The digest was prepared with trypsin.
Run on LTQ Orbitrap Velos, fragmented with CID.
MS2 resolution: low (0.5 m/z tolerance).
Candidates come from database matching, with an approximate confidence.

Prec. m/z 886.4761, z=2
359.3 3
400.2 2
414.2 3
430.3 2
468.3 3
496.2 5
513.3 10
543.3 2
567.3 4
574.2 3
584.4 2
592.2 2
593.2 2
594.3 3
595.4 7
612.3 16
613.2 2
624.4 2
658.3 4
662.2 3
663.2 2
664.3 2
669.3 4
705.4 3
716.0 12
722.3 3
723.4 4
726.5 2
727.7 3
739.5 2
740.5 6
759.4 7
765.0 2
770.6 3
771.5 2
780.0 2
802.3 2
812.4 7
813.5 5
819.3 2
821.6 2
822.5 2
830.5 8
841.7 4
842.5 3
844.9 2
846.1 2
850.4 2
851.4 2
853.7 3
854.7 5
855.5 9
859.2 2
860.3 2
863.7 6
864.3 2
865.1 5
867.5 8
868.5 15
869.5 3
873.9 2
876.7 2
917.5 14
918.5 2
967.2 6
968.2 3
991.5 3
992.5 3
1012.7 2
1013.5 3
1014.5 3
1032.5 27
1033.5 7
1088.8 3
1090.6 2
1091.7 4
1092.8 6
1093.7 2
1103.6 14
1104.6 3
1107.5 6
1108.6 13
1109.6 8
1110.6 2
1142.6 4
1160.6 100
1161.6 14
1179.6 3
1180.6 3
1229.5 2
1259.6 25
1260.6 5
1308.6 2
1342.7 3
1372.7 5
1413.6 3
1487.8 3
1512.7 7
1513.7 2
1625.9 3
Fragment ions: y3 at 359.3, y4 at 430.3, y6 at 658.3, y7 at 759.4, y8 at 830.5, y9 at 917.5, y10 at 1032.5, y11 at 1103.6, y12 at 1160.6, y13 at 1259.6, y14 at 1372.7, y15 at 1487.8, b4 at 400.2, b5 at 513.3, b6 at 612.3, b7 at 669.3, b8 at 740.5, b9 at 855.5, b11 at 1013.5, b13 at 1229.5, b14 at 1342.7, b15 at 1413.6, b16 at 1512.7, b17 at 1625.9, y12-H2O at 1142.6, b5-NH3 at 496.2, b6-H2O at 594.3, b6-NH3 at 595.4, b8-H2O at 722.3, b8-NH3 at 723.4, b6 isotope at 613.2, y9 isotope at 918.5, y10 isotope at 1033.5, y11 isotope at 1104.6, y12 isotope at 1161.6, y13 isotope at 1260.6, b16 isotope at 1513.7
First choice: VNADLVGADSATDLAVLK
Est. probability: 0.99
Elemental formula: C76H130N20O28
Precursor mass error: +0.7 ppm
Intensity explained: 60%
Cleavages seen: 15 of 17
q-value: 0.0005